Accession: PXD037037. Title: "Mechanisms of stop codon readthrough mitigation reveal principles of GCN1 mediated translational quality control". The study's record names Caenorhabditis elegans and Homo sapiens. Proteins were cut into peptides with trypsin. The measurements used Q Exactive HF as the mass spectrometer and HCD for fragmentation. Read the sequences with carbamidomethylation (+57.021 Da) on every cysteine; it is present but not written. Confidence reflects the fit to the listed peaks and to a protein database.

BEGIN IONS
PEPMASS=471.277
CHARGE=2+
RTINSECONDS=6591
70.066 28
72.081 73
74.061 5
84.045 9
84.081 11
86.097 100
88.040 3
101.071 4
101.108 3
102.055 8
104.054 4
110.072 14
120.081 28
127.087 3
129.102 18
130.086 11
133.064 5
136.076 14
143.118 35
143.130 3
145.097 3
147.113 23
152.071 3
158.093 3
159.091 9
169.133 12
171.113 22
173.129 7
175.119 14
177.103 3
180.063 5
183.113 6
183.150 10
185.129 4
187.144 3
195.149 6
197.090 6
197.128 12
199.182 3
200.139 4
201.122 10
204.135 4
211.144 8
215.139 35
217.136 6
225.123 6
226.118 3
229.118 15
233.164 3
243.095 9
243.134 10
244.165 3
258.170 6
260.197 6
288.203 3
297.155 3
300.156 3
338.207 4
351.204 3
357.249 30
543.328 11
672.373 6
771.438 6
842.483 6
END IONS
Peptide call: VAVEWPLK
Reliability: near certain
Next best: -
PTMs: none; Formula: C46H72N10O11; Cleavages seen: 7 of 7; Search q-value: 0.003; Organism: Caenorhabditis elegans; Specificity: one end was not made by the enzyme
Peak annotations:
86.10 immonium L/I
72.08 immonium V
143.12 a2+
357.25 y3+
70.07 immonium P
147.11 y1+
171.11 b2+
129.10 y1-H2O+
229.12 internal VE
84.08 immonium K-NH3
543.33 y4+
130.09 y1-NH3+
201.12 internal VE-CO
183.15 internal PL-CO
159.09 immonium W
84.05 immonium E-H2O
102.06 immonium E
211.14 internal PL
842.48 y7+
672.37 y5+
260.20 y2+
771.44 y6+
300.16 internal AVE
101.11 immonium K